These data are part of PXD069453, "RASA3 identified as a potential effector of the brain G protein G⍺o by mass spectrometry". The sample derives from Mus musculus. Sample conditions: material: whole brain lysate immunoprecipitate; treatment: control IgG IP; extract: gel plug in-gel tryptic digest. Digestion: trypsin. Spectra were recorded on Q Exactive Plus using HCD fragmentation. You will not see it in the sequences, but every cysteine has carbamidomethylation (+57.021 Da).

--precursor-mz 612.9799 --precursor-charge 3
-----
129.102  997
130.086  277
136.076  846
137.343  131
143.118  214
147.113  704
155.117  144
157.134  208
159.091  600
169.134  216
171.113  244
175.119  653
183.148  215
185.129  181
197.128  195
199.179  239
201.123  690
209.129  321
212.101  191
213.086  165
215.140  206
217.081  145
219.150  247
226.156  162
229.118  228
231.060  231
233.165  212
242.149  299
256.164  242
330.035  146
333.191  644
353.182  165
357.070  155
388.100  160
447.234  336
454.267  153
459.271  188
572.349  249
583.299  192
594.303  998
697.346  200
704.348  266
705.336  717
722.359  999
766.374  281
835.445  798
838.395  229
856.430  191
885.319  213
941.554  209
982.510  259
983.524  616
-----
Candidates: {"(+26.02)-AKLDENSAFLQFNWK": 0.85}
Mods: an acetaldehyde adduct on the N-terminus
Explained intensity: 57%
Bonds covered: 11 of 14
Protein match: Spectrin alpha chain, non-erythrocytic 1 (Sptan1, P16546)
Precursor neutral mass: 1835.918 Da
Residues whose order the peaks leave open: A1-K2, L3-D4, S7-A8
Fragment ions: y1 = 147.113, y2 = 333.191, y3 = 447.234, y4 = 594.303, y5 = 722.359, y6 = 835.445, y7 = 982.510, b2 = 226.156, b4 = 454.267, b5 = 583.299, b6 = 697.346, y1-H2O = 129.102, y1-NH3 = 130.086, y5-NH3 = 705.336, b2-NH3 = 209.129, b7-H2O = 766.374, b8-NH3 = 838.395, int. LD-CO = 201.123, int. LD = 229.118, int. LQ = 242.149, imm(W) = 159.091